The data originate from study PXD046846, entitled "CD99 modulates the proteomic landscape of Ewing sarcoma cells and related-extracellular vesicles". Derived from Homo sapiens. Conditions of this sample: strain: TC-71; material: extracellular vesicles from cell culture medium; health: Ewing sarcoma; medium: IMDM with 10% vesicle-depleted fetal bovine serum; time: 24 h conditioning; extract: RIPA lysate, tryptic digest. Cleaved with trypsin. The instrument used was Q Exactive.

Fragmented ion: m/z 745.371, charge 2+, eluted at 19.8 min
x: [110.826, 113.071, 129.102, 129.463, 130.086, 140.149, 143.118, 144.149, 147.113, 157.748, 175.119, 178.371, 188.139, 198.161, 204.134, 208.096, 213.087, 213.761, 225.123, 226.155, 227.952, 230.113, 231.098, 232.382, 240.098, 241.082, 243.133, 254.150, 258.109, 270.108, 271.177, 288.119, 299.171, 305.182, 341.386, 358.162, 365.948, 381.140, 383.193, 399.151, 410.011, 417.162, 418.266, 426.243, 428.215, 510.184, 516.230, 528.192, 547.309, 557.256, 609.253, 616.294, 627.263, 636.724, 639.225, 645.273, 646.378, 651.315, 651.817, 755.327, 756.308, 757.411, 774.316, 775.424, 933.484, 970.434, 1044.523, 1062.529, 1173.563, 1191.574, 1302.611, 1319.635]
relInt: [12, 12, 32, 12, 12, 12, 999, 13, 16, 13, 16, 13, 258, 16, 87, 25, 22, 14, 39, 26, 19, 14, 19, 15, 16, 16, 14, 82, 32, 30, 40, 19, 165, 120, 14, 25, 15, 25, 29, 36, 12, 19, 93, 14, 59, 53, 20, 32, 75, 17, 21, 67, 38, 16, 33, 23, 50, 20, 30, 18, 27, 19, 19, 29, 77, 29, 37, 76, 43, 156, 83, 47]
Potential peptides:
  (+57.02)-IQEEGTEVELTGK	85%
Chemical formula: C62H104N16O26 | Calculated mass: 1488.7308 Da | Share of listed intensity explained: 70% | Bond coverage: 11 of 12 | Measured neutral mass: 1488.727 Da
What each peak is:
| m/z | ion |
|---|---|
| 129.102 | y1-H2O+ |
| 130.086 | y1-NH3+ |
| 143.118 | a1+ |
| 147.113 | y1+ |
| 204.134 | y2+ |
| 213.087 | int(TE-H2O) |
| 225.123 | int(EL-H2O) |
| 230.113 | int(QE-CO) |
| 231.098 | int(TE) |
| 240.098 | int(QE-H2O) |
| 243.133 | int(EL) |
| 258.109 | int(QE) |
| 270.108 | int(EGT-H2O) |
| 271.177 | a2+ |
| 288.119 | int(EGT) |
| 299.171 | b2+ |
| 305.182 | y3+ |
| 358.162 | int(EVE) |
| 417.162 | int(EEGT) |
| 418.266 | y4+ |
| 428.215 | b3+ |
| 547.309 | y5+ |
| 557.256 | b4+ |
| 646.378 | y6+ |
| 651.315 | y12-H2O++ |
| 651.817 | y12-H2O++ isotope |
| 757.411 | y7-H2O+ |
| 775.424 | y7+ |
| 933.484 | y9+ |
| 1044.523 | y10-H2O+ |
| 1062.529 | y10+ |
| 1173.563 | y11-H2O+ |
| 1191.574 | y11+ |
| 1302.611 | y12-NH3+ |
| 1319.635 | y12+ |